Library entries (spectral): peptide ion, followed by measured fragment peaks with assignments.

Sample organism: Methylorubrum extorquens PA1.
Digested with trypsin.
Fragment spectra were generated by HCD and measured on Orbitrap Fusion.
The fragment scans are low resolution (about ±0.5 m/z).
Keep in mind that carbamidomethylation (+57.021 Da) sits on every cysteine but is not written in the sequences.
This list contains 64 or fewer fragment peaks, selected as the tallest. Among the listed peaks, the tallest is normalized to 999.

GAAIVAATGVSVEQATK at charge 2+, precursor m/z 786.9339
129.2 175 b2
155.1 196
157.3 187
185.2 210
200.0 693 b3
201.0 121
228.1 107
271.2 184
281.0 108
284.1 154
285.2 506 a4
299.1 330
313.1 999 b4
314.2 114
342.2 138
367.2 140
370.3 296
384.2 628 a5
385.2 103
410.2 120
412.3 260 b5
438.3 228
441.2 291
442.9 114
455.4 209 a6
460.1 97 y9^2
481.3 105
482.4 98
483.3 126 b6
486.0 141
489.7 315
490.4 312
497.3 185
554.3 307 b7
566.3 110
572.5 145
576.2 146 y5
577.3 102
594.8 162
595.5 100
610.2 102
641.4 125
675.4 230 y6
714.4 113
733.7 110
754.5 105
762.4 376 y7
766.6 150
769.5 128
861.6 232 y8
918.5 648 y9
919.5 121 y9 M+1
978.6 555
979.6 553
1019.5 433 y10
1020.5 212 y10 M+1
1090.8 351 y11
1091.6 147
1161.7 418 y12
1162.6 142 y12 M+1
1188.7 549
1189.7 540
1260.8 490 y13
1261.9 147 y13 M+1
Estimated probability: 99%